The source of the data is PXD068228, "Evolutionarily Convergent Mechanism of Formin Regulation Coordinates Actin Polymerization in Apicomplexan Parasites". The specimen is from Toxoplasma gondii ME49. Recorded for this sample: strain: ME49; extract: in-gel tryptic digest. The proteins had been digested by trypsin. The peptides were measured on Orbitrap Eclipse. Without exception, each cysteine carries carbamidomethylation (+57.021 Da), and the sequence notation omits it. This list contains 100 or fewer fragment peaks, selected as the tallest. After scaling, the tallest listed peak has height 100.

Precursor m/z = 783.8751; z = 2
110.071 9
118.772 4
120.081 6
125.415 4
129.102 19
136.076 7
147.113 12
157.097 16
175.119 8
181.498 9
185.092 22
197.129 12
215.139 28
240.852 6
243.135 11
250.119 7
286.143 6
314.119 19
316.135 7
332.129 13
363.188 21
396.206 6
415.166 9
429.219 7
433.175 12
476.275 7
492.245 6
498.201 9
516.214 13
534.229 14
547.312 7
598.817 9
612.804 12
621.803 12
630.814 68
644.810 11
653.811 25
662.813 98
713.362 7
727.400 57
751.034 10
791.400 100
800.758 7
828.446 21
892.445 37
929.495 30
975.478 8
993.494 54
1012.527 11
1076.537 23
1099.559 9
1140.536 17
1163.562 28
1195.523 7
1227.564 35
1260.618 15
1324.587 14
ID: ELPSM[Oxidation]TTPM[Oxidation]ALSEK
Match probability: 0.99
Alternatives: none
PTMs: oxidation on M5 and oxidation on M9; Calculated monoisotopic mass: 1565.7317 Da; Explained intensity: 79%; Bond coverage: 10 of 13; Protein: Trichohyalin (TGME49_225200, S8EXC3); Residues: 1003-1016; Taxon: Toxoplasma gondii
Explained peaks: {"129.102": "y(1)-H2O", "147.113": "y(1)", "157.097": "int(PS-CO)", "185.092": "int(PS)", "215.139": "a(2)", "243.135": "b(2)", "314.119": "int(PSM[Oxidation]-H2O)", "316.135": "int(PM[Oxidation]A)", "332.129": "int(PSM[Oxidation])", "363.188": "y(3)", "396.206": "y(7)++", "429.219": "int(PM[Oxidation]AL)", "433.175": "int(PSM[Oxidation]T)", "476.275": "y(4)", "534.229": "int(PSM[Oxidation]TT)", "547.312": "y(5)", "630.814": "y(12)-CH4SO++", "653.811": "y(12)-H2O++", "662.813": "y(12)++", "727.400": "y(7)-CH4SO", "791.400": "y(7)", "828.446": "y(8)-CH4SO", "892.445": "y(8)", "929.495": "y(9)-CH4SO", "975.478": "y(9)-H2O", "993.494": "y(9)", "1076.537": "y(10)-CH4SO", "1140.536": "y(10)", "1163.562": "y(11)-CH4SO", "1227.564": "y(11)", "1260.618": "y(12)-CH4SO"}